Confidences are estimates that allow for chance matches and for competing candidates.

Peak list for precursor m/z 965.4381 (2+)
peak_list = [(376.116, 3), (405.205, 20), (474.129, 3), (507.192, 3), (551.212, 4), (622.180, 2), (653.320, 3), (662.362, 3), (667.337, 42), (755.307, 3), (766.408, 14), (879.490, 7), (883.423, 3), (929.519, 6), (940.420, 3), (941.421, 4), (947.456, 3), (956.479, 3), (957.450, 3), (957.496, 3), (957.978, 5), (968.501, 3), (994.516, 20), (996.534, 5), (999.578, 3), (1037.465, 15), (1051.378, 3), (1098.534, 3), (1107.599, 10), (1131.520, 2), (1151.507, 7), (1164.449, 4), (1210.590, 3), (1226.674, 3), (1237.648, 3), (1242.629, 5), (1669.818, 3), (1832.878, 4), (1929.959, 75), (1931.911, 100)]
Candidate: AMEDSC[Carbamidomethyl]ELDLVYVTER (highly likely, 90%)
Modified residues: carbamidomethylation on C6
Molecular formula: C80H128N20O31S2
Calculated monoisotopic mass: 1928.8496 Da
Precursor error: +6.2 ppm
Intensity explained: 29%
Cleavages seen: 6 of 15
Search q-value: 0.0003
Source protein: Tensin-1 (Tns1, E9Q0S6)
Order not shown by the fragments: A1-E7, Y12-V13, T14-R16
Assignments: 405.205 y3; 667.337 y5; 766.408 y6; 879.490 y7; 994.516 y8; 1107.599 y9; 1164.449 b10; 376.116 internal MED

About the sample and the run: In terms of species, the sample is from Mus musculus. The sample: material: sperm from caudal epididymis; time: 8 weeks old; multiplexed genotypes: Tmem232 knockout and wild type. Proteins were subjected to digestion with trypsin. Mass spectrometer used: timsTOF Pro. These are deconvoluted peaks, so an ion of higher charge, the precursor included, can appear at its 1+ m/z.